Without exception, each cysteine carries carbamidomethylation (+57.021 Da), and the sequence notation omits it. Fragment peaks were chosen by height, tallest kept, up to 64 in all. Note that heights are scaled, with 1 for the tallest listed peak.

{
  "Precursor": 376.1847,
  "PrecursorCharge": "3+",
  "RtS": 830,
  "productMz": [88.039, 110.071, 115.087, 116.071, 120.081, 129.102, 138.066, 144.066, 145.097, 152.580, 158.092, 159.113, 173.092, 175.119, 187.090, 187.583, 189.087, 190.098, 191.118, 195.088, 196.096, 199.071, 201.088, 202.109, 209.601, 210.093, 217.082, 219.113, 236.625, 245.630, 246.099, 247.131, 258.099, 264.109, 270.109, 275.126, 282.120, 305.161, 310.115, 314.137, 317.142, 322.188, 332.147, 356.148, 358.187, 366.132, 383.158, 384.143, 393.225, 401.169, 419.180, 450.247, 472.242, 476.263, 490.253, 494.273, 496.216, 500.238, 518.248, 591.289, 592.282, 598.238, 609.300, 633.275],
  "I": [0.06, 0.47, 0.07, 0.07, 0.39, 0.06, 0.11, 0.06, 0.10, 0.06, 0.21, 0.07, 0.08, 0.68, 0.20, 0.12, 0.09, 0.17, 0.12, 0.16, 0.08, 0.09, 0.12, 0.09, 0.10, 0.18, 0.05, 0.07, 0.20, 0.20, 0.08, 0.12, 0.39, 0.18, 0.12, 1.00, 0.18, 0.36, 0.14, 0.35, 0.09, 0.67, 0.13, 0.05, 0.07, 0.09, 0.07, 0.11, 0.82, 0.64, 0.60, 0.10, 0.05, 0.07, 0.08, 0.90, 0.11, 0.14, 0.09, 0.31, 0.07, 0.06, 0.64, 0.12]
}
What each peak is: 275.126 b2 | 494.273 y4 | 393.225 y3 | 175.119 y1 | 322.188 y2 | 401.169 b4-H2O | 609.300 y5 | 419.180 b4 | 110.071 imm. H | 120.081 imm. F | 305.161 y2-NH3 | 314.137 b3-H2O | 591.289 y5-H2O | 158.092 y1-NH3 | 210.093 b4++ | 282.120 internal-HGS | 264.109 internal-HGS-H2O | 195.088 internal-HG | 500.238 b5-H2O | 332.147 b3 | 247.131 a2 | 191.118 internal-AF-CO | 633.275 b6 | 201.088 b4-H2O++ | 138.066 b2++ | 145.097 internal-TA-CO | 199.071 internal-DT-H2O | 518.248 b5 | 317.142 b6++ | 189.087 internal-DT-CO | 490.253 a5 | 173.092 internal-TA | 219.113 internal-AF | 476.263 y4-H2O | 88.039 imm. D | 217.082 internal-DT
Ranked matches: {"HHGSVDTAFR": 0.99}
Calculated mass: 1125.5316 Da | Error: +0.6 ppm | Share of listed intensity explained: 78% | Protein: Transmembrane protein (TGME49_299780, S8G1N9) | Residues: 105-114 | Protein's organism: Toxoplasma gondii | Measured neutral mass: 1125.532 Da | Order not fixed by the main ion series: none

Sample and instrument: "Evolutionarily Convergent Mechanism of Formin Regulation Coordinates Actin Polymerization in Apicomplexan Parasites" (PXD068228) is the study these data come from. The analysed material came from Toxoplasma gondii ME49. Conditions of this sample: strain: ME49; extract: in-gel tryptic digest. Peptides were produced with trypsin as the protease. Mass spectrometer: Orbitrap Eclipse.